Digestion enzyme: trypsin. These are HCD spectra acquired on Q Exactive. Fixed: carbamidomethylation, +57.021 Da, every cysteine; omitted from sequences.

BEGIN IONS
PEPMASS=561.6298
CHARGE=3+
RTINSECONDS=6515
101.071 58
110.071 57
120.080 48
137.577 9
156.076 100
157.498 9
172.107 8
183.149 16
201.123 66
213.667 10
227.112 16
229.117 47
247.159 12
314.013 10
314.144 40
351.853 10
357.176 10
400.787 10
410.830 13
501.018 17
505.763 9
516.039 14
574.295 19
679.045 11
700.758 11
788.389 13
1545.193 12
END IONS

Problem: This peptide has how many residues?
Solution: Its length is 15 residues.

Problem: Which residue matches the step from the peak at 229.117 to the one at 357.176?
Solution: Observed difference: 128.059. Matching residue: glutamine (Q). Residue mass: 128.059.

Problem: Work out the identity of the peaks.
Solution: 101.07 [imm(Q)] | 110.07 [imm(H)] | 120.08 [imm(F)] | 156.08 [y(1)] | 201.12 [a(2)] | 227.11 [y(2)] | 229.12 [b(2)] | 314.14 [y(3)] | 357.18 [b(3)] | 574.30 [y(5)] | 788.39 [y(7)]

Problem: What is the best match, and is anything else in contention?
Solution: DLQISPIQVDFISAH
Reliability: 0.99

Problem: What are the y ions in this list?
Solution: y1, y2, y3, y5 and y7.

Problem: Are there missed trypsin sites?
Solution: No missed cleavages.

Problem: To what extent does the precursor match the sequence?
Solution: The expected m/z is 561.6298, making the error 0.0 ppm.

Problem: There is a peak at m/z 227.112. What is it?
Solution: m/z 227.112 is labelled y(2), which refers to the last 2 residues (AH), charge 1+.